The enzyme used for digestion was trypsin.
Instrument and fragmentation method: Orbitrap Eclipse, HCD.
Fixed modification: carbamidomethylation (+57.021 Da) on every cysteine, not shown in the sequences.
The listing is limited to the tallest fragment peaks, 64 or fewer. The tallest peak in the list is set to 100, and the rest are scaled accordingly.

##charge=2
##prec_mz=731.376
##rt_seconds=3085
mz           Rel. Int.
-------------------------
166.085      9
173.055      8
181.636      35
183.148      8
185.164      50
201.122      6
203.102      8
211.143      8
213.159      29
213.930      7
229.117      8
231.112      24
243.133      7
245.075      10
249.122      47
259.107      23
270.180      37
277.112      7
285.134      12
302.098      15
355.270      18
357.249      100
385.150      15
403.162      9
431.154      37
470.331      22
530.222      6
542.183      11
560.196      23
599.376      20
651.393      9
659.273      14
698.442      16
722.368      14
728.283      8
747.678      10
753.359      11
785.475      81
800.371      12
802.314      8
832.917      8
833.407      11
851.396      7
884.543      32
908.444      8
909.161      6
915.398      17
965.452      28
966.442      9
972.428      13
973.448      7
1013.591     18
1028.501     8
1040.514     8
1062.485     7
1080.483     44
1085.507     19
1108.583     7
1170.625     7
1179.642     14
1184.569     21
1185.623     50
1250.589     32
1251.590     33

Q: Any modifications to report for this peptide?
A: None to report.

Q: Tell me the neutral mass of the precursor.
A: Taking the proton mass 1.00728 off the m/z and then multiplying by 2 gives 1460.737 Da.

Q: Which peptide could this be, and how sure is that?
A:
1) EFGDEVSVEIPIK [near certain, 99%]

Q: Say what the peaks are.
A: y3 357.249, y7 785.475, y11 1185.623, a2 249.122, b4-H2O 431.154, y8 884.543, b2-H2O 259.107, b5-H2O 560.196, y4 470.331, y5 599.376, y9 1013.591, y6 698.442, GDE internal 302.098, b6-H2O 659.273, precursor-H2O++ 722.368, DE internal 245.075, IP internal 211.143, GD internal 173.055, EV internal 229.117, IP-CO internal 183.148, EI internal 243.133, EV-CO internal 201.122

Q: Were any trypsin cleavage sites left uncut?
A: Count: 0.